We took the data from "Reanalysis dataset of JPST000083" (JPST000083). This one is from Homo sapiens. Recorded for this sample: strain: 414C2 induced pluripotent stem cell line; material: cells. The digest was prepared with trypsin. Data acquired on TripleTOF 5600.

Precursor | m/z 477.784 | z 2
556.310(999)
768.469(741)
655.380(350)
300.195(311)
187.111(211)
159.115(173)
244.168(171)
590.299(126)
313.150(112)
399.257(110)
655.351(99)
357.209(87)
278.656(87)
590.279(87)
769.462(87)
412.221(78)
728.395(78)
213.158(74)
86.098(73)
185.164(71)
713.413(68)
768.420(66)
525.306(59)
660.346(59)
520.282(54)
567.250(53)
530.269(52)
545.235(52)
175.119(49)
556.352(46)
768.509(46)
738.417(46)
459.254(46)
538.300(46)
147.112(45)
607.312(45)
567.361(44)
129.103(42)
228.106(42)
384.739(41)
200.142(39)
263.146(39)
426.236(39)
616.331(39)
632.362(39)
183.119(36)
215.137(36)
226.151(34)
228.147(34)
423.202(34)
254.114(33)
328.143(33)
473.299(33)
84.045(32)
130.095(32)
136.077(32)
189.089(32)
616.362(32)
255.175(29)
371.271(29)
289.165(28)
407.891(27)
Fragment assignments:
* 86.098 = imm(L/I)
* 129.103 = y_1-H2O
* 147.112 = y_1
* 159.115 = a_2
* 187.111 = b_2
* 244.168 = y_2
* 278.656 = y_6++
* 300.195 = b_3
* 313.150 = int PSGA
* 384.739 = y_8++
* 399.257 = b_4
* 459.254 = y_5
* 538.300 = y_6-H2O
* 556.310 = y_6
* 655.380 = y_7
* 768.469 = y_8
Leading candidate: SVIVPSGAPK
Conf.: 99%
Not ruled out: nothing close
Formula: C43H75N11O13
Bonds covered: 6 of 9
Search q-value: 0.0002
Source protein: Eukaryotic peptide chain release factor GTP-binding subunit ERF3B (GSPT2, Q8IYD1)
Taxon: Homo sapiens
Order not shown by the fragments: S1-V2, S6-A8